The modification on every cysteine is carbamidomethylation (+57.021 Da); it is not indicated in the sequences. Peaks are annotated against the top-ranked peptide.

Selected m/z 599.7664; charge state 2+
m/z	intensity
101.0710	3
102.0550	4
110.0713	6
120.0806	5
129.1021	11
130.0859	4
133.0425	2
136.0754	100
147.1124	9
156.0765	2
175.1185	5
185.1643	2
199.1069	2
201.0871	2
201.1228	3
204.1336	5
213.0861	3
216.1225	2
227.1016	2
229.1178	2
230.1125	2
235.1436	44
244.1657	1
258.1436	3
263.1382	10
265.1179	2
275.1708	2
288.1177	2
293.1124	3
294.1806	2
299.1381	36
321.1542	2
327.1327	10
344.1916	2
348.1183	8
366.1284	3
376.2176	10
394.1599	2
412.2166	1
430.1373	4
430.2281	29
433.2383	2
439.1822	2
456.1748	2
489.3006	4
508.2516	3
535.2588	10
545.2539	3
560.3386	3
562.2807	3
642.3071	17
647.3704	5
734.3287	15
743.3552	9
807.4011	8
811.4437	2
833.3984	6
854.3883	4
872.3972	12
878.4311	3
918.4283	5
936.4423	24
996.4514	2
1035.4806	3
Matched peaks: 147.1124 y(1); 204.1336 y(2); 430.2281 y(4); 545.2539 y(5); 642.3071 y(6); 743.3552 y(7); 872.3972 y(8); 327.1327 b(2); 456.1748 b(3); 129.1021 y(1)-18; 130.0859 y(1)-17; 412.2166 y(4)-18; 854.3883 y(8)-18; 299.1381 a(2); 199.1069 int(TP); 213.0861 int(PD); 227.1016 int(PE); 265.1179 int(YE-28); 293.1124 int(YE); 394.1599 int(YET); 439.1822 int(PDPE); 102.0550 Imm-E; 136.0754 Imm-Y
Candidate sequences:
#1 YYETPDPEGK: 0.99
Mods: none; Share of listed intensity explained: 55%; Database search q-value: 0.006
Likely also present: YVECSALTQK/2 at m/z 599.79, with 263.1382 b(2); 275.1708 y(2); 376.2176 y(3); 489.3006 y(4); 560.3386 y(5); 647.3704 y(6); 807.4011 y(7); 936.4423 y(8)

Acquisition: Organism: Actinia fragacea. Recorded for this sample: material: nematocysts; extract: SDT buffer protein extract, trypsin digest. Proteolysis: trypsin. Run on Q Exactive HF.